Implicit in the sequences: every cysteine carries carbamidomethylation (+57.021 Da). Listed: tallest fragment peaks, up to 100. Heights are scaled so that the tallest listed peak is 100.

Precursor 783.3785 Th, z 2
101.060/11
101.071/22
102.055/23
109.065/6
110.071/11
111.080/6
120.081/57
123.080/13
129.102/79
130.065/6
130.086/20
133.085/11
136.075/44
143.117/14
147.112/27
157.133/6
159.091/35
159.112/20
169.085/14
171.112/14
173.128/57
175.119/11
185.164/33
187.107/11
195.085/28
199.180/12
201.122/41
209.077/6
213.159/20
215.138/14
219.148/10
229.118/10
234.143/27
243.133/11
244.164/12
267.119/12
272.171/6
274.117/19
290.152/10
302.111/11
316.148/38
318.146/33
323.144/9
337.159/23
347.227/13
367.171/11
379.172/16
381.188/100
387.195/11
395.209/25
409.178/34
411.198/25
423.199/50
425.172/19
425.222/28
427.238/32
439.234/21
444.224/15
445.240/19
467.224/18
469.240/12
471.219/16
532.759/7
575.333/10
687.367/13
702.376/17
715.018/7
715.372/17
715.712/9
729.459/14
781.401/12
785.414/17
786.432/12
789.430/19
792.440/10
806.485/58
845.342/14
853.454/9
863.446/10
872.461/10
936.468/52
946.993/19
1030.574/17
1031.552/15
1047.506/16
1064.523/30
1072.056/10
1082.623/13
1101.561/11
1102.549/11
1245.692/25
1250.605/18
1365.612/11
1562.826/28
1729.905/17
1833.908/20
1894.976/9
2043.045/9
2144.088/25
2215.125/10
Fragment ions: y1 at 147.112, y2 at 234.143, y3 at 347.227, y5 at 575.333, y7 at 789.430, y8 at 936.468, y9 at 1064.523, y9(2+) at 532.759, y10 at 1250.605, y11 at 1365.612, b2 at 201.122, b3 at 316.148, y1-H2O at 129.102, y1-NH3 at 130.086, y8-CH4SO at 872.461, y9-NH3 at 1047.506, a2 at 173.128, Imm-Q at 101.071, Imm-W at 159.091
Peptide call: SLDWQM[Oxidation]DVDLLSK
Reliability: confident, 99%
Molecular formula: C68H108N16O24S
Precursor mass error: -1.2 ppm
Bonds covered: 9 of 12
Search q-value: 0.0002
From protein: 26S proteasome non-ATPase regulatory subunit 6 (Psmd6, Q99JI4)
Protein's organism: Mus musculus
Neutral mass: 1564.742 Da
Order taken from the database: S1-L2, D7-V8, D9-L10

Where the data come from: The study's record names Homo sapiens and Mus musculus. Experimental condition: method: HCD, Orbitrap MS/MS peak list (MaxQuant). Digested with trypsin. Fragment peaks have been charge-reduced to 1+ wherever their charge could be determined.